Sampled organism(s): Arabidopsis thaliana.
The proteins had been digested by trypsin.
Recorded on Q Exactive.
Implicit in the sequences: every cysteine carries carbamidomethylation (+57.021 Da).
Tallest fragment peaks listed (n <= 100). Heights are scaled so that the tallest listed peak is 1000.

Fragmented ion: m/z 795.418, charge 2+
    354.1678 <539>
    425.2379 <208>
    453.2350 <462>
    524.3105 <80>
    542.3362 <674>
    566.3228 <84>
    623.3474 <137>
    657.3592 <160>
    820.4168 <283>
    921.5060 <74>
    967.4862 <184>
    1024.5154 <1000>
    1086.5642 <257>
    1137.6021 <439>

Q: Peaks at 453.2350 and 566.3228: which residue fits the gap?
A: The residue mass of leucine or isoleucine (L/I) is 113.0841, which matches the gap of 113.0878.

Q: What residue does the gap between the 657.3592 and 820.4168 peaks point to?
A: gap=163.0576; residue=tyrosine (Y); residue mass=163.0633

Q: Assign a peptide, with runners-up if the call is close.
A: [-17.0265]-QIEVLGFYDPLQGK (confidence 0.99)

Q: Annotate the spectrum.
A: 354.1678 = b3, 453.2350 = b4, 542.3362 = y5, 566.3228 = b5, 623.3474 = b6, 657.3592 = y6, 820.4168 = y7, 967.4862 = y8, 1024.5154 = y9, 1137.6021 = y10

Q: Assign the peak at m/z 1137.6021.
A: Assignment for m/z 1137.6021: y10, i.e. the last 10 residues (LGFYDPLQGK), charge 1+.